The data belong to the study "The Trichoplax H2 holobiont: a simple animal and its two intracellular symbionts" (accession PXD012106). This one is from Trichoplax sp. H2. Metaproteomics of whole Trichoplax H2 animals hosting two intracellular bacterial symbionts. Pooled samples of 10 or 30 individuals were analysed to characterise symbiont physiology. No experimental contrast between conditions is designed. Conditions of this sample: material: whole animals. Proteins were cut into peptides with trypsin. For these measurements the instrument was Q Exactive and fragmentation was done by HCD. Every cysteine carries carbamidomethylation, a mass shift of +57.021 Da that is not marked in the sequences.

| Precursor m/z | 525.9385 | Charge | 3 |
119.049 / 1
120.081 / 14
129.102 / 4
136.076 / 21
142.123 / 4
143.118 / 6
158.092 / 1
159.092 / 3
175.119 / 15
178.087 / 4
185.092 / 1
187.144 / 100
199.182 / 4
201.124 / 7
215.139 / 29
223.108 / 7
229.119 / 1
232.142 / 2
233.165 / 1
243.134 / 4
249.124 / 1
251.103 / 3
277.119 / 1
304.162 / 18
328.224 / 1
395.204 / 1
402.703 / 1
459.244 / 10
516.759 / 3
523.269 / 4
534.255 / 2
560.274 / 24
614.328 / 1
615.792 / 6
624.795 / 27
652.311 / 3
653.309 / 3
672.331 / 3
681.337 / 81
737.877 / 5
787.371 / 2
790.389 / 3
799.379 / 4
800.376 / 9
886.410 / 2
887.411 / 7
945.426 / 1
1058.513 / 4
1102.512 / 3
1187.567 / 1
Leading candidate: TLLESDLNRTEER
Confidence: 0.99
Modified residues: none
Elemental formula: C64H110N20O26
Theoretical neutral mass: 1574.7900 Da
Precursor error: +2.3 ppm
Matched intensity: 73%
Bonds covered: 10 of 12
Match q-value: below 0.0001
Source protein: Tropomyosin (TRIADDRAFT_51860, B3RL32)
Precursor neutral mass: 1574.794 Da
Residues whose order the peaks leave open: N8-R9, T10-E11
Peak assignments:
ion	m/z
y1-NH3+	158.092
y1+	175.119
a2+	187.144
internal-DL-CO	201.124
b2+	215.139
internal-DL	229.119
internal-LE	243.134
y2+	304.162
b3+	328.224
y6++	402.703
y7++	459.244
y8++	516.759
y4+	534.255
y9++	560.274
y10-H2O++	615.792
y10++	624.795
y11++	681.337
y12++	737.877
y6-NH3+	787.371
y9-NH3+	1102.512
Another precursor seems to contribute: YSFEQYGR, charge 2, m/z 525.24; its peaks: y2+ 232.142, b2+ 251.103, y3+ 395.204, y5+ 652.311, y6+ 799.379, y7+ 886.410